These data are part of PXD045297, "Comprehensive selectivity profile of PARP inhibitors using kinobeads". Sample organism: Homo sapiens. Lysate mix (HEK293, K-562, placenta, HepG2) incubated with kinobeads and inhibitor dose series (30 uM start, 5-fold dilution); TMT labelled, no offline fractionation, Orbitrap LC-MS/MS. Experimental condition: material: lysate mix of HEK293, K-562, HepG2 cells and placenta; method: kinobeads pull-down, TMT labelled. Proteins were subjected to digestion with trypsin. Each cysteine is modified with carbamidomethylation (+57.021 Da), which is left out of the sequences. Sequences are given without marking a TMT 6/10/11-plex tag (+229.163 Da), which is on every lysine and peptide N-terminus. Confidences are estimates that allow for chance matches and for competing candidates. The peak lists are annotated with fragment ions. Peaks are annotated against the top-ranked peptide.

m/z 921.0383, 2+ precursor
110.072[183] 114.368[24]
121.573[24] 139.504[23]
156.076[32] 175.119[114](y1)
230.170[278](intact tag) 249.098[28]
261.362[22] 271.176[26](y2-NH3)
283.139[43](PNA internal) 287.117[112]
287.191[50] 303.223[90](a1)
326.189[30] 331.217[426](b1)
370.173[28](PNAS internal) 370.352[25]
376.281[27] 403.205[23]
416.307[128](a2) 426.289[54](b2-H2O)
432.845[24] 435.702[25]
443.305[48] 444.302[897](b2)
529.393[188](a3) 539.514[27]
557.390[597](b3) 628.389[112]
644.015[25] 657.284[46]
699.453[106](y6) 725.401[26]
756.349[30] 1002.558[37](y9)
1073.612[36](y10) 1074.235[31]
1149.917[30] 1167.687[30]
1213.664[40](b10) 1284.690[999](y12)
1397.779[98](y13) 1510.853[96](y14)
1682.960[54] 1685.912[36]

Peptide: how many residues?
15 residues in total.

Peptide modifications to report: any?
None.

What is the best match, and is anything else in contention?
TLIPNASSEAVQLLR - 0.99